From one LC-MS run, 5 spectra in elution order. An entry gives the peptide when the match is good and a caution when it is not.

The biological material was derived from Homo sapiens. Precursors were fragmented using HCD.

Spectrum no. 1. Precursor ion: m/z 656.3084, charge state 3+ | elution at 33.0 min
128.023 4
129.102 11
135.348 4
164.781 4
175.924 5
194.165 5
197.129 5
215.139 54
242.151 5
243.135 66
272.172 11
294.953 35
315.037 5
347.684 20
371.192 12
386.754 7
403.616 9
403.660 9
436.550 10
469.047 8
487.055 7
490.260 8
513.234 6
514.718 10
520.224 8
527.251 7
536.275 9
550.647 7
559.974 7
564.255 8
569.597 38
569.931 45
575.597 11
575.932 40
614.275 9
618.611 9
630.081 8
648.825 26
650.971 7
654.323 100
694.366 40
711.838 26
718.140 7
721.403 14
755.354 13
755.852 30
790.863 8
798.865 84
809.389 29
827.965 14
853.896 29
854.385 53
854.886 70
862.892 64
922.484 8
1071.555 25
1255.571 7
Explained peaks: 694.366 [y6] | 347.684 [y6(2+)] | 809.389 [y7 +D] | 922.484 [y8 +I] | 654.323 [y12(2+)] | 711.838 [y13(2+) +D] | 755.354 [y14(2+) +S] | 798.865 [y15(2+) +S] | 862.892 [y16(2+) +Q] | 575.597 [y16(3+)] | 618.611 [y17(3+) +E] | 243.135 [b2 +LE] | 371.192 [b3 +Q] | 853.896 [y16-H2O(2+)] | 854.385 [y16-NH3(2+)] | 527.251 [b5-H2O] | 215.139 [a2] | 854.886 [y16-NH3(2+) isotope]
Putative IDs:
* LEQSSDPSNSIDGPDHLR	good, 90%
Formula: C80H127N25O33; Mass error: +0.3 ppm; Matched intensity: 59%; Backbone bonds with an ion: 9 of 17; Taxon: Homo sapiens

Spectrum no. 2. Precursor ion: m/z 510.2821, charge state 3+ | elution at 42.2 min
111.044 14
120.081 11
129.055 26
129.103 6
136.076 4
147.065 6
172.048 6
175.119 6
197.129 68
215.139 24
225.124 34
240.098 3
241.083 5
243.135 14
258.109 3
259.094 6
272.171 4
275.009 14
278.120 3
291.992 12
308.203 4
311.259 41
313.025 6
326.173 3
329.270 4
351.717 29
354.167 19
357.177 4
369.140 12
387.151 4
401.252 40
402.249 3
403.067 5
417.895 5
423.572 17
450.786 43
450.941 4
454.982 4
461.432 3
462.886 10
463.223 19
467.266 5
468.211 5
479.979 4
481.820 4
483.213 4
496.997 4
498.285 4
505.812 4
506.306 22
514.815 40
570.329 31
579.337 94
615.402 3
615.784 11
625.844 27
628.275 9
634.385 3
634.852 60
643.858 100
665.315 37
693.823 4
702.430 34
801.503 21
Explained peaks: 308.203 [y6(2+)] | 702.430 [y7 +S] | 351.717 [y7(2+)] | 801.503 [y8 +V] | 401.252 [y8(2+)] | 450.786 [y9(2+) +V] | 514.815 [y10(2+) +Q] | 579.337 [y11(2+) +E] | 643.858 [y12(2+) +E] | 243.135 [b2 +EL] | 505.812 [y10-H2O(2+)] | 506.306 [y10-NH3(2+)] | 570.329 [y11-H2O(2+)] | 634.852 [y12-H2O(2+)] | 225.124 [b2-H2O] | 354.167 [b3-H2O] | 483.213 [b4-H2O] | 215.139 [a2] | 241.083 [int. EE-H2O] | 259.094 [int. EE]
Putative IDs:
* ELEEQVVSVVNKGV	fair, 65%

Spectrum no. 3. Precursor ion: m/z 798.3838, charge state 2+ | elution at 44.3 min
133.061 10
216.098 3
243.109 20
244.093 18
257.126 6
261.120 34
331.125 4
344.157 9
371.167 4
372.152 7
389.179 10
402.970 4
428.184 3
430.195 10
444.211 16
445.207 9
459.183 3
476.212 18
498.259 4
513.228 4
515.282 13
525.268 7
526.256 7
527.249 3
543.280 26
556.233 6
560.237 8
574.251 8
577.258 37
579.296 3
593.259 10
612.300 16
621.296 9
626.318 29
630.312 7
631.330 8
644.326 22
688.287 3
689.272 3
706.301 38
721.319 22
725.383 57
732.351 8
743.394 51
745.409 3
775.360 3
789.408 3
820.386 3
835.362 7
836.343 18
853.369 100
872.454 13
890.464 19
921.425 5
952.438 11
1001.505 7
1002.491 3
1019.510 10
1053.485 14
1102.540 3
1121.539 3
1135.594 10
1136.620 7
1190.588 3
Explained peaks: 133.061 [y1 +N] | 261.120 [y2 +Q] | 389.179 [y3 +Q] | 476.212 [y4 +S] | 577.258 [y5 +T] | 706.301 [y6 +E] | 853.369 [y7 +F] | 952.438 [y8 +V] | 1053.485 [y9 +T] | 444.211 [b4] | 543.280 [b5 +V] | 644.326 [b6 +T] | 743.394 [b7 +V] | 890.464 [b8 +F] | 1019.510 [b9 +E] | 243.109 [y2-H2O] | 244.093 [y2-NH3] | 371.167 [y3-H2O] | 372.152 [y3-NH3] | 459.183 [y4-NH3] | 560.237 [y5-NH3] | 688.287 [y6-H2O] | 689.272 [y6-NH3] | 835.362 [y7-H2O] | 836.343 [y7-NH3] | 525.268 [b5-H2O] | 526.256 [b5-NH3] | 626.318 [b6-H2O] | 725.383 [b7-H2O] | 872.454 [b8-H2O] | 1102.540 [b10-H2O] | 515.282 [a5] | 216.098 [int. SQ] | 257.126 [int. QQ] | 331.125 [int. SDQ] | 344.157 [int. SQQ] | 430.195 [int. SDQV] | 445.207 [int. TSQQ]
Putative IDs:
* LSDQVTVFETSQQN	firm, 99%
Formula: C67H106N18O27; Mass error: +3.5 ppm; Matched intensity: 81%; Backbone bonds with an ion: 10 of 13; Taxon: Homo sapiens

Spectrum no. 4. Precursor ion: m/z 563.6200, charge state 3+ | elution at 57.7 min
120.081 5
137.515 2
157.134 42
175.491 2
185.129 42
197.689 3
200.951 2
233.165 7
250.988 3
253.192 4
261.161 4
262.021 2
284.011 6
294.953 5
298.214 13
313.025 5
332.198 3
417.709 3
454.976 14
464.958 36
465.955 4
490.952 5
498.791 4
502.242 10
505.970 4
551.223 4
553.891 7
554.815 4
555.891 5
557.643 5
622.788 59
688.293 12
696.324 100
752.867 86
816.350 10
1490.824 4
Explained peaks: 551.223 [y4] | 688.293 [y5 +H] | 816.350 [y6 +Q] | 622.788 [y10(2+)] | 696.324 [y11(2+) +F] | 752.867 [y12(2+) +L] | 185.129 [b2 +AL] | 298.214 [b3 +L] | 157.134 [a2] | 233.165 [int. LF-CO] | 261.161 [int. LF] | 120.081 [immonium F]
Putative IDs:
* ALLFSELVQHC[Carbamidomethyl]Q[Deamidated]SR	good, 90%
Formula: C73H117N21O23S; Mass error: +1.8 ppm; Matched intensity: 73%; Backbone bonds with an ion: 6 of 13; Taxon: Homo sapiens

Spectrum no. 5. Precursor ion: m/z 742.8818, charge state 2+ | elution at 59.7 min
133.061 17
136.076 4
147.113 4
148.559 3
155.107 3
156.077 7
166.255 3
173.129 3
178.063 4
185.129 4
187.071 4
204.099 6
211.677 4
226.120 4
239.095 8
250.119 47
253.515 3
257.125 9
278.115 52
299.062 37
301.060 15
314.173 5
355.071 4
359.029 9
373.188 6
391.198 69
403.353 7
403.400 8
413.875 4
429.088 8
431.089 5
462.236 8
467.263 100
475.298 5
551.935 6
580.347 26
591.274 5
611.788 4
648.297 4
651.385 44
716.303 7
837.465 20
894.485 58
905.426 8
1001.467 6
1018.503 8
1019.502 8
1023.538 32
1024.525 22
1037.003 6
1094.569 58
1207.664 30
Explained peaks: 156.077 [y1 +H] | 257.125 [y2 +T] | 467.263 [y4 +PI] | 580.347 [y5 +L] | 651.385 [y6 +A] | 837.465 [y7 +W] | 894.485 [y8 +G] | 1023.538 [y9 +E] | 1094.569 [y10 +A] | 278.115 [b2 +NY] | 391.198 [b3 +L] | 462.236 [b4 +A] | 591.274 [b5 +E] | 648.297 [b6 +G] | 905.426 [b8 +WA] | 1018.503 [b9 +L] | 373.188 [b3-H2O] | 1001.467 [b9-NH3] | 250.119 [a2] | 185.129 [int. LA] | 187.071 [int. EG] | 314.173 [int. LAE] | 136.076 [immonium Y] | 1019.502 [b9 isotope]
Putative IDs:
* NYLAEGWALPITH	firm, 99%
Formula: C70H101N17O19; Mass error: +2.1 ppm; Matched intensity: 71%; Backbone bonds with an ion: 10 of 12; Taxon: Homo sapiens